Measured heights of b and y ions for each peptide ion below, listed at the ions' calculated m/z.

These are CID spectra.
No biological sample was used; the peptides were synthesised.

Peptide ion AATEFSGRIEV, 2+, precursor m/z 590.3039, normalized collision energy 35
244.129 0.02 (b(3))
247.129 0.04 (y(2))
360.213 0.05 (y(3))
373.172 0.04 (b(4))
410.701 0.04 (b(8)(2+))
467.243 0.08 (b(9)(2+))
516.314 0.03 (y(4))
519.267 0.29 (y(9)(2+))
520.240 0.08 (b(5))
531.764 1.00 (b(10)(2+))
554.785 0.02 (y(10)(2+))
573.336 0.16 (y(5))
607.272 0.05 (b(6))
660.367 0.19 (y(6))
807.436 0.17 (y(7))
820.395 0.14 (b(8))
933.479 0.27 (b(9))
936.479 0.04 (y(8))
1037.526 0.02 (y(9))
1062.521 0.10 (b(10))

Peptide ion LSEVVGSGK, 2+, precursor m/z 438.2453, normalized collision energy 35
174.598 0.02 (y(4)(2+))
201.123 0.40 (b(2))
204.134 0.03 (y(2))
291.166 0.06 (y(3))
330.166 0.15 (b(3))
338.187 0.03 (y(7)(2+))
348.188 0.47 (y(4))
381.703 0.03 (y(8)(2+))
429.234 0.74 (b(4))
447.256 0.47 (y(5))
528.303 0.17 (b(5))
546.325 0.45 (y(6))
585.324 0.03 (b(6))
672.356 0.02 (b(7))
675.367 1.00 (y(7))
762.399 0.38 (y(8))

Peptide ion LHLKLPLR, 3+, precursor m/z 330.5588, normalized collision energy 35
175.119 0.05 (y(1))
193.132 0.62 (y(3)(2+))
246.668 0.10 (b(4)(2+))
249.674 0.32 (y(4)(2+))
251.150 0.36 (b(2))
288.203 0.15 (y(2))
303.210 0.67 (b(5)(2+))
313.721 0.05 (y(5)(2+))
351.737 0.05 (b(6)(2+))
364.234 0.12 (b(3))
370.263 0.59 (y(6)(2+))
385.256 1.00 (y(3))
408.279 0.02 (b(7)(2+))
438.793 0.35 (y(7)(2+))
492.329 0.17 (b(4))
498.340 0.17 (y(4))
605.413 0.11 (b(5))
626.435 0.02 (y(5))

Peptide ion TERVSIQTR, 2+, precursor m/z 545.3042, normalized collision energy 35
175.119 0.12 (y(1))
231.098 0.05 (b(2))
259.158 0.05 (y(4)(2+))
276.167 0.03 (y(2))
302.674 0.02 (y(5)(2+))
343.695 0.02 (b(6)(2+))
352.208 0.02 (y(6)(2+))
387.199 0.15 (b(3))
404.225 0.07 (y(3))
430.259 1.00 (y(7)(2+))
458.248 0.05 (b(8)(2+))
486.267 0.07 (b(4))
494.780 0.12 (y(8)(2+))
517.309 0.25 (y(4))
573.299 0.03 (b(5))
604.341 0.31 (y(5))
686.383 0.17 (b(6))
703.410 0.42 (y(6))
814.442 0.20 (b(7))
915.489 0.15 (b(8))

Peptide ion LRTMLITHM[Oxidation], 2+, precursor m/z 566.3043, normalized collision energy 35
166.053 0.06 (y(1))
259.126 0.02 (y(4)(2+))
270.192 0.03 (b(2))
303.112 0.28 (y(2))
371.240 0.02 (b(3))
404.160 0.52 (y(3))
415.252 0.02 (b(7)(2+))
483.781 0.84 (b(8)(2+))
502.281 0.11 (b(4))
509.762 0.01 (y(8)(2+))
517.244 0.14 (y(4))
615.365 0.22 (b(5))
630.328 0.09 (y(5))
728.449 1.00 (b(6))
761.368 0.02 (y(6))
829.496 0.81 (b(7))
862.416 0.09 (y(7))
966.555 0.35 (b(8))

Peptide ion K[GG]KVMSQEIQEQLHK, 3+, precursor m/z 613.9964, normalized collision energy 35
284.172 0.04 (y(2))
327.682 0.02 (y(5)(2+))
344.694 0.06 (b(5)(2+))
371.240 0.07 (b(2))
391.711 0.04 (y(6)(2+))
397.256 0.03 (y(3))
408.723 0.03 (b(6)(2+))
448.253 0.12 (y(7)(2+))
470.309 0.04 (b(3))
473.245 0.19 (b(7)(2+))
512.775 0.04 (y(8)(2+))
525.314 0.07 (y(4))
529.787 0.13 (b(8)(2+))
576.804 1.00 (y(9)(2+))
593.816 0.06 (b(9)(2+))
601.349 0.10 (b(4))
620.320 0.02 (y(10)(2+))
654.357 0.48 (y(5))
658.337 0.04 (b(10)(2+))
685.840 0.03 (y(11)(2+))
688.381 0.04 (b(5))
722.367 0.06 (b(11)(2+))
735.375 0.14 (y(12)(2+))
778.909 0.10 (b(12)(2+))
782.416 0.31 (y(6))
799.422 0.05 (y(13)(2+))
816.440 0.06 (b(6))
847.438 0.30 (b(13)(2+))
895.500 0.10 (y(7))
945.482 0.16 (b(7))
1024.542 0.05 (y(8))
1058.566 0.04 (b(8))

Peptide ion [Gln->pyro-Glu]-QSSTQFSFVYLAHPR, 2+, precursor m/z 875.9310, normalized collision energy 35
272.172 0.23 (y(2))
286.103 0.02 (b(3))
387.151 0.08 (b(4))
409.231 0.44 (y(3))
480.268 0.39 (y(4))
501.780 0.01 (y(8)(2+))
515.210 0.26 (b(5))
545.296 0.02 (y(9)(2+))
593.352 0.45 (y(5))
618.830 0.08 (y(10)(2+))
662.278 0.66 (b(6))
682.859 0.07 (y(11)(2+))
733.383 0.05 (y(12)(2+))
740.349 0.01 (b(13)(2+))
749.310 0.11 (b(7))
756.415 1.00 (y(6))
776.899 0.08 (y(13)(2+))
788.875 0.01 (b(14)(2+))
855.484 0.58 (y(7))
896.378 0.08 (b(8))
995.447 0.34 (b(9))
1002.552 0.49 (y(8))
1089.584 0.82 (y(9))
1158.510 0.21 (b(10))
1236.652 0.49 (y(10))
1271.594 0.10 (b(11))
1342.631 0.10 (b(12))
1364.711 0.04 (y(11))
1479.690 0.40 (b(13))
1576.743 0.01 (b(14))